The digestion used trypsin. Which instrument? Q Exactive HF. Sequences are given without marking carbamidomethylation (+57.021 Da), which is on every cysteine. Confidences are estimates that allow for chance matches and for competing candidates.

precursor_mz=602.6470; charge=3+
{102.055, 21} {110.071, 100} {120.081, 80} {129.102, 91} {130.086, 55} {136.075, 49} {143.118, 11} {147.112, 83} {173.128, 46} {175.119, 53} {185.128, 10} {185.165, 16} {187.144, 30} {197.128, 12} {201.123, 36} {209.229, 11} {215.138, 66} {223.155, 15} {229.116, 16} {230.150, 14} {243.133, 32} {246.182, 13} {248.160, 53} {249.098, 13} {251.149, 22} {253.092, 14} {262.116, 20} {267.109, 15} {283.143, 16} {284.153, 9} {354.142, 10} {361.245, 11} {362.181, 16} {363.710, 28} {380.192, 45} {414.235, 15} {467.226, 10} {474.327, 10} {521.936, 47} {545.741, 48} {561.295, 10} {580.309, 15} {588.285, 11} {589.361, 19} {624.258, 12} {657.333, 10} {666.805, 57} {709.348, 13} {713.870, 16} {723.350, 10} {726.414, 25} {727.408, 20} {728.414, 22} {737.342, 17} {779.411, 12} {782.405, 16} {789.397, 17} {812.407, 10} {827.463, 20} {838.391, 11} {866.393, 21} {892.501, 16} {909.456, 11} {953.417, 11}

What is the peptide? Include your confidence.
LQ(deam)HLEN(deam)ELTHDIITK
ID confidence: confident

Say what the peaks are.
y1 +K (147.112), y2 +T (248.160), y3 +I (361.245), y4 +I (474.327), y5 +D (589.361), y6 +H (726.414), y6²⁺ (363.710), y7 +T (827.463), y7²⁺ (414.235), y11²⁺ (657.333), y12²⁺ +L (713.870), y13²⁺ +H (782.405), y13³⁺ (521.936), b2 +LQ(deam) (243.133), b3 +H (380.192), b6 +LEN(deam) (737.342), b7 +E (866.393), b11²⁺ (666.805), b12²⁺ +I (723.350), y1-H2O (129.102), y1-NH3 (130.086), y2-H2O (230.150), b3-H2O (362.181), a2 (215.138), a6 (709.348), a7 (838.391), DI-CO internal (201.123), HL-CO internal (223.155), DI internal (229.116), HL internal (251.149), HD internal (253.092), Q(deam)H internal (267.109), THD internal (354.142), LTHD internal (467.226), imm. E (102.055), imm. H (110.071)